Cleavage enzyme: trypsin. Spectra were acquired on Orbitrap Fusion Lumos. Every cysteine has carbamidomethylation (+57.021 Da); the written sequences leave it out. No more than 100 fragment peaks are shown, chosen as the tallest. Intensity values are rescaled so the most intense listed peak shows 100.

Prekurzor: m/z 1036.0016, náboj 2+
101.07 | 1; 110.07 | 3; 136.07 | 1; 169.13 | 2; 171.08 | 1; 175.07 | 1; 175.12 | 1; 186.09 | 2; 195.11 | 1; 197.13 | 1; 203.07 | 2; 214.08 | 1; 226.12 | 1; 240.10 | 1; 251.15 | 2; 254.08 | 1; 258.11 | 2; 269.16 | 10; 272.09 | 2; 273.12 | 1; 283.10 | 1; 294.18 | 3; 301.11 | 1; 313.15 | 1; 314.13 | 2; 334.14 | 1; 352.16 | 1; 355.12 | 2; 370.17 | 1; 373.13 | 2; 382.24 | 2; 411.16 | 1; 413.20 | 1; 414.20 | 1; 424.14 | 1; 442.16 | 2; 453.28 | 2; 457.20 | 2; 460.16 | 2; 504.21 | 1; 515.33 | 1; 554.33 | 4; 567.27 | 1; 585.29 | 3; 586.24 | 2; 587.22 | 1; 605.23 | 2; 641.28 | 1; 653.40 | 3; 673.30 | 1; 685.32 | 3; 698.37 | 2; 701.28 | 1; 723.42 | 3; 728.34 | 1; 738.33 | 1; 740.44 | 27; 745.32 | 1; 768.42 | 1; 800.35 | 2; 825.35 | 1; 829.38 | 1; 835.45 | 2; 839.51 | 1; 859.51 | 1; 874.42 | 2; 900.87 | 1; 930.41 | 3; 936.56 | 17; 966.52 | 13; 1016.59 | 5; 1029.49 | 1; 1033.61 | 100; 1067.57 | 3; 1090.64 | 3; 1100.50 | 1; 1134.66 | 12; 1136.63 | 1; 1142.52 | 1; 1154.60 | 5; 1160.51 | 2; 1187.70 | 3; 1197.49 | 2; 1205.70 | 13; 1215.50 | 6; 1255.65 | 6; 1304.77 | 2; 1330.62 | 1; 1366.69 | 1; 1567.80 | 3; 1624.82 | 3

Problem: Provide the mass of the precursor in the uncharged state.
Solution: 2069.989 Da. Working: subtract the proton mass 1.00728 from the m/z, then multiply by 2.

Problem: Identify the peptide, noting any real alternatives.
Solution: GSSSQGPSQTSTPTDVTAIHL, near certain

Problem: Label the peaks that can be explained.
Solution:
* 101.07 = imm(Q)
* 110.07 = imm(H)
* 214.08 = b3-H2O
* 251.15 = y2-H2O
* 269.16 = y2
* 301.11 = b4-H2O
* 382.24 = y3
* 453.28 = y4
* 504.21 = b6
* 554.33 = y5
* 653.40 = y6
* 768.42 = y7
* 966.52 = y9
* 1067.57 = y10
* 1154.60 = y11
* 1255.65 = y12
* 1366.69 = y13-NH3
* 1567.80 = y15
* 1624.82 = y16

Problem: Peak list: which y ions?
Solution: y2, y3, y4, y5, y6, y7, y9, y10, y11, y12, y15 and y16.

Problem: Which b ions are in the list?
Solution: b6.